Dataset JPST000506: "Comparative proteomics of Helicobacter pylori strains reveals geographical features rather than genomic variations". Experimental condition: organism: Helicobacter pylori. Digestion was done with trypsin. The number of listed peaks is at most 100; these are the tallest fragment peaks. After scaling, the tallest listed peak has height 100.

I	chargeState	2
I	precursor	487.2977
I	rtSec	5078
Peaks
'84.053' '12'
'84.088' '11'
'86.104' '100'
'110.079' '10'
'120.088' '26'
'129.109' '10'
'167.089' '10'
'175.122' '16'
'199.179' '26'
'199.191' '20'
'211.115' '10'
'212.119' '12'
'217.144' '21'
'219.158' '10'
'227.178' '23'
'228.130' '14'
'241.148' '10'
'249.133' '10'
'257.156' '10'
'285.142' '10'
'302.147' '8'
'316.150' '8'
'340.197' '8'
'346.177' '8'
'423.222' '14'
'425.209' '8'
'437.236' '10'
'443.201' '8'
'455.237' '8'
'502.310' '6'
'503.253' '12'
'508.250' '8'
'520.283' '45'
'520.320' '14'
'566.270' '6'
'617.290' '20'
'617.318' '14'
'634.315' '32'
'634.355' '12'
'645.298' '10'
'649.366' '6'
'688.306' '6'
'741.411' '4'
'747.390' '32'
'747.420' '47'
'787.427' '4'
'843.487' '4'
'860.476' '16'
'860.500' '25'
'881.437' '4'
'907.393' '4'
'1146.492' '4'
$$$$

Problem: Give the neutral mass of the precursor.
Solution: With 1.00728 as the proton mass, (m/z − 1.00728) × 2 = 972.581 Da.

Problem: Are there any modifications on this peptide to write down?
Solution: No, none to report.

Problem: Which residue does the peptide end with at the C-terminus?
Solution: Arginine (R).

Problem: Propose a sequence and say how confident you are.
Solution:
1. ILINPFTR: 99%

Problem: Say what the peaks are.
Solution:
ion	m/z
y1	175.122
a2	199.179
b2	227.178
PFT internal	346.177
y3	423.222
y4-NH3	503.253
y4	520.283
y5-NH3	617.318
y5	634.315
y6	747.420
y7-NH3	843.487
y7	860.500